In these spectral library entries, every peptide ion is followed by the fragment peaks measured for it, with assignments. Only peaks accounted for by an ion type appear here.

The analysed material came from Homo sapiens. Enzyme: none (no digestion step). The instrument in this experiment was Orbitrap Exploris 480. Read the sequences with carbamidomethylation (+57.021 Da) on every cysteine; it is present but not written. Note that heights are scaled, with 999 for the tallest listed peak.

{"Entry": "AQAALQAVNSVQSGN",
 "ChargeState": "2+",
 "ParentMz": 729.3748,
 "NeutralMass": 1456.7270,
 "mzs": [101.071, 133.061, 173.057, 183.077, 190.083, 198.088, 200.104, 216.099, 228.135, 256.166, 260.088, 271.141, 277.115, 301.152, 313.189, 315.167, 325.154, 342.179, 384.226, 387.164, 388.148, 405.174, 427.268, 429.210, 455.263, 504.242, 566.295, 583.322, 591.275, 637.339, 654.360, 687.309, 688.296, 705.319, 736.406, 753.429, 804.388, 867.471, 875.425, 936.496, 954.505, 1003.483, 1035.562, 1053.571, 1181.633],
 "intensities": [231, 999, 220, 93, 399, 88, 454, 135, 79, 79, 71, 429, 684, 114, 83, 98, 74, 338, 160, 312, 212, 685, 108, 108, 373, 112, 128, 314, 113, 91, 404, 72, 85, 335, 95, 441, 127, 137, 120, 149, 223, 108, 181, 126, 87],
 "assignment": ["Q immonium", "y1", "y2-NH3", "b2-NH3", "y2", "int(QS-H2O)", "b2", "int(QS)", "int(VQ)", "int(AAL)", "y3-NH3", "b3", "y3", "int(VNS)", "int(ALQ)", "int(SVQ)", "b4-NH3", "b4", "int(QAAL)", "y4-H2O", "y4-NH3", "y4", "a5", "int(NSVQ)", "b5", "y5", "b6-NH3", "b6", "y6", "b7-NH3", "b7", "y7-H2O", "y7-NH3", "y7", "b8-NH3", "b8", "y8", "b9", "y9", "b10-H2O", "b10", "y10", "b11-H2O", "b11", "b12"]}
Assignment confidence: 99%

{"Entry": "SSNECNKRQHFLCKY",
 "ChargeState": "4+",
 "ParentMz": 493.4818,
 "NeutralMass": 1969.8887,
 "mzs": [102.055, 110.072, 120.081, 133.043, 136.076, 147.077, 175.072, 182.082, 470.207, 488.975, 489.225, 518.591, 561.604, 599.617, 621.277, 628.629, 730.355, 751.358, 777.377],
 "intensities": [372, 134, 545, 97, 470, 611, 368, 268, 118, 175, 222, 148, 290, 999, 93, 765, 83, 107, 124],
 "assignment": ["E immonium", "H immonium", "F immonium", "C(cam) immonium", "Y immonium", "a2", "b2", "y1", "y3", "p-H2O++++", "p-NH3++++", "y11+++", "y12+++", "y13+++", "b10++", "y14+++", "y5", "b12++", "y11++"]}
Assignment confidence: 99%